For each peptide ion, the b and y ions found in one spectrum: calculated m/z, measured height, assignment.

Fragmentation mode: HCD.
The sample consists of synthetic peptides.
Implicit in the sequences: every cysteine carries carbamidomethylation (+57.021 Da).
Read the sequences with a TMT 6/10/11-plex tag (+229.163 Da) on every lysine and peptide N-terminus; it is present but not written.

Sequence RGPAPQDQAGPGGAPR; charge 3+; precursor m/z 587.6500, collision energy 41
172.108 1.0 "y3²⁺" / 175.119 8.0 "y1" / 193.639 2.0 "b1²⁺" /
222.150 2.0 "b2²⁺" / 229.130 1.0 "y5²⁺" / 270.676 2.0 "b3²⁺" /
272.172 9.0 "y2" / 277.656 13.0 "y6²⁺" / 306.195 8.0 "b4²⁺" /
343.209 2.0 "y3" / 354.721 8.0 "b5²⁺" / 386.271 5.0 "b1" /
400.230 6.0 "y4" / 418.751 13.0 "b6²⁺" / 443.293 1.0 "b2" /
457.252 21.0 "y5" / 476.264 100.0 "b7²⁺" / 540.293 22.0 "b8²⁺" /
554.305 23.0 "y6" / 575.812 7.0 "b9²⁺" / 604.323 15.0 "b10²⁺" /
611.326 36.0 "y7" / 652.849 1.0 "b11²⁺" / 681.360 6.0 "b12²⁺" /
682.363 30.0 "y8" / 708.435 1.0 "b5" / 709.871 11.0 "b13²⁺" /
745.389 3.0 "b14²⁺" / 810.422 22.0 "y9" / 836.494 2.0 "b6" /
925.449 14.0 "y10" / 951.521 12.0 "b7" / 1053.507 4.0 "y11" /
1079.579 3.0 "b8" / 1150.560 6.0 "y12" / 1207.638 3.0 "b10"

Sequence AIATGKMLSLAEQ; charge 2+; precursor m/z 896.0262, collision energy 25
147.076 4.0 "y1" / 276.119 2.0 "y2" / 301.207 9.0 "b1" /
347.156 2.0 "y3" / 414.291 10.0 "b2" / 460.240 2.0 "y4" /
485.328 7.0 "b3" / 547.272 3.0 "y5" / 566.352 4.0 "b7²⁺" /
586.376 4.0 "b4" / 622.894 16.0 "b8²⁺" / 643.398 1.0 "b5" /
666.410 15.0 "b9²⁺" / 722.952 28.0 "b10²⁺" / 758.470 46.0 "b11²⁺" /
822.992 100.0 "b12²⁺" / 1148.655 2.0 "y8" / 1205.676 2.0 "y9" /
1244.780 4.0 "b8" / 1306.724 3.0 "y10" / 1331.812 2.0 "b9" /
1377.761 6.0 "y11" / 1490.845 3.0 "y12" / 1515.933 2.0 "b11"

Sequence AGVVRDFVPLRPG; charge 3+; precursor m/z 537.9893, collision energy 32
120.081 21.3 "immonium F" / 173.092 47.6 "y2" / 270.169 18.0 "y5²⁺" /
301.207 4.9 "b1" / 319.703 1.6 "y6²⁺" / 329.193 4.9 "y3" /
356.737 36.1 "b5²⁺" / 358.229 3.3 "b2" / 414.250 57.4 "b6²⁺" /
442.277 3.3 "y4" / 457.297 18.0 "b3" / 487.785 16.4 "b7²⁺" /
528.801 4.9 "y9²⁺" / 537.319 67.2 "b8²⁺" / 539.330 100.0 "y5" /
556.366 18.0 "b4" / 585.845 4.9 "b9²⁺" / 638.398 11.5 "y6" /
642.387 23.0 "b10²⁺" / 656.380 16.4 "y12²⁺" / 720.438 3.3 "b11²⁺" /
785.467 21.3 "y7" / 900.494 16.4 "y8"

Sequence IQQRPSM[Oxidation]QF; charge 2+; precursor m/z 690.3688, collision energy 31
294.145 19.4 "y2" / 343.254 100.0 "b1" / 378.240 41.9 "b4²⁺" /
441.180 9.7 "y3" / 470.282 12.9 "b6²⁺" / 471.313 45.2 "b2" /
543.800 24.2 "b7²⁺" / 599.371 35.5 "b3" / 607.829 70.9 "b8²⁺" /
625.265 45.2 "y5" / 755.473 59.7 "b4" / 781.366 12.9 "y6" /
909.425 14.5 "y7" / 1037.483 95.2 "y8" / 1086.593 59.7 "b7"

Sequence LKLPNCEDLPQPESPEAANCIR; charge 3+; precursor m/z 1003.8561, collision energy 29
175.119 6.0 "y1" / 343.254 4.0 "b1" / 350.760 3.0 "b2²⁺" /
407.302 7.0 "b3²⁺" / 448.234 2.0 "y3" / 465.727 2.0 "y8²⁺" /
509.243 2.0 "y9²⁺" / 512.850 4.0 "b5²⁺" / 562.277 3.0 "y4" /
592.865 3.0 "b6²⁺" / 622.290 7.0 "y11²⁺" / 633.314 5.0 "y5" /
657.386 7.0 "b7²⁺" / 700.512 12.0 "b2" / 704.351 11.0 "y6" /
714.900 100.0 "b8²⁺" / 734.846 3.0 "y13²⁺" / 771.442 31.0 "b9²⁺" /
813.596 16.0 "b3" / 819.968 6.0 "b10²⁺" / 833.393 2.0 "y7" /
883.997 12.0 "b11²⁺" / 913.423 1.0 "y16²⁺" / 930.446 24.0 "y8" /
997.045 2.0 "b13²⁺" / 1017.478 19.0 "y9" / 1024.692 2.0 "b5" /
1146.521 5.0 "y10" / 1243.574 62.0 "y11" / 1313.765 2.0 "b7" /
1371.632 5.0 "y12" / 1418.225 1.0 "b21²⁺" / 1428.792 26.0 "b8" /
1468.685 27.0 "y13" / 1541.876 12.0 "b9" / 1581.769 4.0 "y14"

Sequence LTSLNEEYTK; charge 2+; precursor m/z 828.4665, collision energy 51
343.254 100.0 "b1" / 376.276 28.0 "y1" / 444.302 61.0 "b2" /
477.323 14.0 "y2" / 531.334 52.0 "b3" / 640.387 4.0 "y3" /
644.418 14.0 "b4" / 758.461 14.0 "b5" / 887.504 3.0 "b6"

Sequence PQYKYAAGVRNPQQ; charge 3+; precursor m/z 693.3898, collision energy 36
147.076 100.0 "y1" / 372.188 50.0 "y3" / 455.282 25.0 "b2" /
488.305 60.0 "b4²⁺" / 569.837 50.0 "b5²⁺" / 605.355 75.0 "b6²⁺" /
618.345 24.0 "b3" / 640.874 40.0 "b7²⁺" / 669.385 88.0 "b8²⁺" /
718.919 49.0 "b9²⁺" / 730.912 21.0 "y11²⁺" / 741.400 16.0 "y6" /
796.969 17.0 "b10²⁺" / 798.422 29.0 "y7" / 812.444 35.0 "y12²⁺" /
869.459 41.0 "y8" / 876.473 10.0 "y13²⁺" / 940.496 36.0 "y9" /
1103.559 29.0 "y10" / 1460.817 8.0 "y11"